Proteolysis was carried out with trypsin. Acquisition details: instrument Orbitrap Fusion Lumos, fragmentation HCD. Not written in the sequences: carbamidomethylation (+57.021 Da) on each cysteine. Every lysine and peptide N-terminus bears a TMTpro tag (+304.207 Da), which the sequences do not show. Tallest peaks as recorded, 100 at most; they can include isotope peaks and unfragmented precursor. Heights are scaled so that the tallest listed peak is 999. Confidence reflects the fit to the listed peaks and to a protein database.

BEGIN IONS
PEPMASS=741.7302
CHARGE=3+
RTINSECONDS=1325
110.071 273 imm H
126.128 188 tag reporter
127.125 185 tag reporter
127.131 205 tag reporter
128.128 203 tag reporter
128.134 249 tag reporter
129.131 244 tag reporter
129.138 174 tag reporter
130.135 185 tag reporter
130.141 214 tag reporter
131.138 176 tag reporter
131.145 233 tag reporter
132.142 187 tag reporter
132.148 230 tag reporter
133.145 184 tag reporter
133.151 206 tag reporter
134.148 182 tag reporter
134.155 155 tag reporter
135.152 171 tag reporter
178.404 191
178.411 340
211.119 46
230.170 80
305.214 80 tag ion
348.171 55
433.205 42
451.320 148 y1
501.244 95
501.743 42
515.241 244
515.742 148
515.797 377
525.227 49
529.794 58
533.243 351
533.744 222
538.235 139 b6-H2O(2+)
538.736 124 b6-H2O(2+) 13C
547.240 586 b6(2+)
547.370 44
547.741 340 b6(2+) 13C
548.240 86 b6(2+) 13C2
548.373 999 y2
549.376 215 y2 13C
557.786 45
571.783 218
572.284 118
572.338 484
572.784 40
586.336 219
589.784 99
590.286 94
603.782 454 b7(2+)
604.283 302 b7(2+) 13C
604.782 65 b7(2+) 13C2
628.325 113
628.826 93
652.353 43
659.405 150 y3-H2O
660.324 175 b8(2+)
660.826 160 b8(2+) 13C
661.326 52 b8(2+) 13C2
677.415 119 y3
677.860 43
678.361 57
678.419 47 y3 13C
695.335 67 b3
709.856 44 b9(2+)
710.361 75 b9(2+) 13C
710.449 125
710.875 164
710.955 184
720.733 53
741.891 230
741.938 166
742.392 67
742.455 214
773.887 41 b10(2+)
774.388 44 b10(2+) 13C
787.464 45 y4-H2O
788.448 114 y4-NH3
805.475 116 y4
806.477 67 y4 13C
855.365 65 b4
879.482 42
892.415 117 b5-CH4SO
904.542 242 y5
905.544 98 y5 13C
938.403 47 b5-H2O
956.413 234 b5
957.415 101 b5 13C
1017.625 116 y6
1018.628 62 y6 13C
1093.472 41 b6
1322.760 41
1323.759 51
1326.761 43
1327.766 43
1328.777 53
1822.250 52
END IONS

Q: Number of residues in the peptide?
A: It contains 13 residues.

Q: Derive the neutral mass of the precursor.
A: Mass (neutral) 2222.169 Da, computed as (m/z − 1.00728) × 3.

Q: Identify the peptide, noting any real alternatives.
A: M(+15.99)NECTHLIVQEPK (confidence 99%)

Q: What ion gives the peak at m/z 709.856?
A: Identity of m/z 709.856: b9(2+) - the first 9 residues (MNECTHLIV), charge 2+.

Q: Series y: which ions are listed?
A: y1, y2, y3, y4, y5 and y6.

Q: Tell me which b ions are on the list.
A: b3, b4, b5, b6, b7, b8, b9 and b10.